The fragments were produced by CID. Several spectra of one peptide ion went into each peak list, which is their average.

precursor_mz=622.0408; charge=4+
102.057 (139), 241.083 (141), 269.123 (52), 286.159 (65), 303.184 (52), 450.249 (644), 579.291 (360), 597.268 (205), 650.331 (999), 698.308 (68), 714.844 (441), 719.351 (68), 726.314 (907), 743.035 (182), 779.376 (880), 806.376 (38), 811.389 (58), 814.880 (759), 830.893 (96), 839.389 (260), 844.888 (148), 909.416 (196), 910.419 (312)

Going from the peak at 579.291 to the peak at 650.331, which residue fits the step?
The residue matching the gap of 71.040 is alanine (A), residue mass 71.037.

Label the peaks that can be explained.
102.057 (a1), 241.083 (b2-H2O), 303.184 (y2), 450.249 (y3), 579.291 (y4), 597.268 (b5-H2O), 650.331 (y5), 714.844 (y11^2), 719.351 (y17^3), 726.314 (b6-H2O), 743.035 (y18^3), 779.376 (y6), 806.376 (y13-NH3^2), 814.880 (y13^2), 839.389 (b7-H2O), 844.888 (b14-H2O^2), 909.416 (b15-H2O^2), 910.419 (y7)

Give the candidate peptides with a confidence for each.
EEAEREIAEYRAQMEAEFQR
Probability: 0.99

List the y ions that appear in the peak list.
y2, y3, y4, y5, y6, y7, y11, y13, y17 and y18.

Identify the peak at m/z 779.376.
You are looking at y6 at m/z 779.376, which corresponds to the last 6 residues (EAEFQR), charge 1+.

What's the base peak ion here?
Ion: y5. m/z: 650.331. Corresponds to the last 5 residues (AEFQR), charge 1+.